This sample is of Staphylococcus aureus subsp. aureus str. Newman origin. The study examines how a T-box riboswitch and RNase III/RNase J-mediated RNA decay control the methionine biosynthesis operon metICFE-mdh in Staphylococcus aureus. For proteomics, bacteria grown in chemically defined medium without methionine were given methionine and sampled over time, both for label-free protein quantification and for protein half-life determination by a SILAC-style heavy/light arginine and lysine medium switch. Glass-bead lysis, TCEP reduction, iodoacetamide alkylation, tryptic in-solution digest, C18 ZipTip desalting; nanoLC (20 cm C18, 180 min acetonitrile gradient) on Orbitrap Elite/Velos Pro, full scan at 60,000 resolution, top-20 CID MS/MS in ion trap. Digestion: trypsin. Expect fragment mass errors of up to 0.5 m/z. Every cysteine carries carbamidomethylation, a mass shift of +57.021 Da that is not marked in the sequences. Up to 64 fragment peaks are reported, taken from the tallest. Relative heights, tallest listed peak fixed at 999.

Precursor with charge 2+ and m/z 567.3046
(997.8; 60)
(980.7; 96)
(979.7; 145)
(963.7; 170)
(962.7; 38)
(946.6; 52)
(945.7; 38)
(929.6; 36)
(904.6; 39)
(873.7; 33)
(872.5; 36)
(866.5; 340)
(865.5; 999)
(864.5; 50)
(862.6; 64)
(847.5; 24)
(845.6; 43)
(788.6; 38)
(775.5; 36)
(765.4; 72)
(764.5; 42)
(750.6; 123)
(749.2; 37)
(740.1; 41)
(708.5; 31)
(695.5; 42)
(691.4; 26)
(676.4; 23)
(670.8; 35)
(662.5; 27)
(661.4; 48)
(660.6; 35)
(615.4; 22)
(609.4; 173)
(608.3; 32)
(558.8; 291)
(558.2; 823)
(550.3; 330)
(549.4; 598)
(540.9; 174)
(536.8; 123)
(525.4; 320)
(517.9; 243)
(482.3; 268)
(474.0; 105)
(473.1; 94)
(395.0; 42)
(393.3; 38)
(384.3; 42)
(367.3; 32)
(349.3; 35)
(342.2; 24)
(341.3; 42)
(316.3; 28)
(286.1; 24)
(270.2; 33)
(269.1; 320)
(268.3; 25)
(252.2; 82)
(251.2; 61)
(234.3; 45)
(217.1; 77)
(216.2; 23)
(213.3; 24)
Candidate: VATSR(+10.01)PQDNK(+8.01)
Match confidence: 99%
Modifications: a heavy SILAC label on R5 and a heavy SILAC label on K10; Precursor mass error: -0.8 ppm; Explained intensity: 59%; Cleavages seen: 8 of 9; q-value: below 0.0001; Source protein: Cell cycle protein GpsB (gpsB, A6QGZ6); Measured neutral mass: 1132.595 Da
Fragment ions: 865.5 -> b8+, 558.2 -> precursor-H2O++, 866.5 -> b8+ iso1, 269.1 -> y2+, 525.4 -> b5+, 482.3 -> y8++, 517.9 -> y9++, 609.4 -> y5+, 963.7 -> y8+, 979.7 -> b9+, 750.6 -> b7+, 980.7 -> b9+ iso1, 252.2 -> y2-NH3+, 862.6 -> y7+, 946.6 -> y8-NH3+, 845.6 -> y7-NH3+, 341.3 -> b4-H2O+, 384.3 -> y3+, 775.5 -> y6+, 367.3 -> y3-NH3+, 847.5 -> b8-H2O+